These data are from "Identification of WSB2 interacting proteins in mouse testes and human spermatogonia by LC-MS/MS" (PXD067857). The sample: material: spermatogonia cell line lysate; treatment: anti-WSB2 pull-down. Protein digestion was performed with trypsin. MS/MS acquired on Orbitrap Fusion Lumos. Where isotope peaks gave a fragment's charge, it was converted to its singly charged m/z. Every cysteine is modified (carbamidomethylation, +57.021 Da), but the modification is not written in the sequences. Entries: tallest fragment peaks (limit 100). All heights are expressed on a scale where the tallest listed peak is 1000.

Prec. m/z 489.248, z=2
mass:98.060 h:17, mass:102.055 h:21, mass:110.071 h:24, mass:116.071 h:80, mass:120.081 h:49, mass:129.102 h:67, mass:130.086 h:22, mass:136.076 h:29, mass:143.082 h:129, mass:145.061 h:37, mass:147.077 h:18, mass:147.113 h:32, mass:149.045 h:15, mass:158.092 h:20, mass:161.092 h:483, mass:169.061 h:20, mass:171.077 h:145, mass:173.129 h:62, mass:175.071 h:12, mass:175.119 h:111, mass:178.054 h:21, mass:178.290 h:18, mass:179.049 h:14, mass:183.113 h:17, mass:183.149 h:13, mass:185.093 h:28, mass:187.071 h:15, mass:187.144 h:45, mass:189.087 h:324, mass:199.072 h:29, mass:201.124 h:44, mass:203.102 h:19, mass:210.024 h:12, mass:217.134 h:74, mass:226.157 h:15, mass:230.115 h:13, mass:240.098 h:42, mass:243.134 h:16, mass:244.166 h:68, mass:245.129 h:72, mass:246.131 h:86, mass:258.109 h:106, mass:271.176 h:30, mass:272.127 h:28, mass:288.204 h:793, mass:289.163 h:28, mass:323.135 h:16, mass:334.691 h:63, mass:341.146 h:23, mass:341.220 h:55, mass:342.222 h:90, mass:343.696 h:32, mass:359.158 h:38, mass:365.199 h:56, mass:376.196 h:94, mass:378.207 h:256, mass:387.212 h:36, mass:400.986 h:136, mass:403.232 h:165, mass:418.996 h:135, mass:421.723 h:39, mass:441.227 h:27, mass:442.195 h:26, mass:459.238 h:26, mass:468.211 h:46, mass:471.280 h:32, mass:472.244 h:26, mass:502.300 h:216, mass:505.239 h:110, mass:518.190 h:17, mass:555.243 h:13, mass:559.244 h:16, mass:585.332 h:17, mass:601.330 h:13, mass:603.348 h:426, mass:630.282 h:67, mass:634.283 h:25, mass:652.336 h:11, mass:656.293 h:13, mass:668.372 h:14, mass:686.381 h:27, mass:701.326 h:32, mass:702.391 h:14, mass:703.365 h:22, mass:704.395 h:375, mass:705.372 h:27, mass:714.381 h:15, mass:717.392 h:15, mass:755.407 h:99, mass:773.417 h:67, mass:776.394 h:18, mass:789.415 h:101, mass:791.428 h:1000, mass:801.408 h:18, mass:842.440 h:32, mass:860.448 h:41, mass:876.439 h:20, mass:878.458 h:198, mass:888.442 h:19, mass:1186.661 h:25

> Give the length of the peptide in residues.
Number of residues: 9.

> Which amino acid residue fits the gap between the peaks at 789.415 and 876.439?
It works out to 87.024, which fits serine (S) (residue mass 87.032).

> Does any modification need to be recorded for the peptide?
Nope.

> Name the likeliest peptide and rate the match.
TSSLDADLR
Confidence in the match: confident

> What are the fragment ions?
y1-NH3 at 158.09, a2 at 161.09, b2-H2O at 171.08, y1 at 175.12, b2 at 189.09, b3-H2O at 258.11, y2-NH3 at 271.18, y2 at 288.20, y3 at 403.23, y7 at 789.42, y8 at 876.44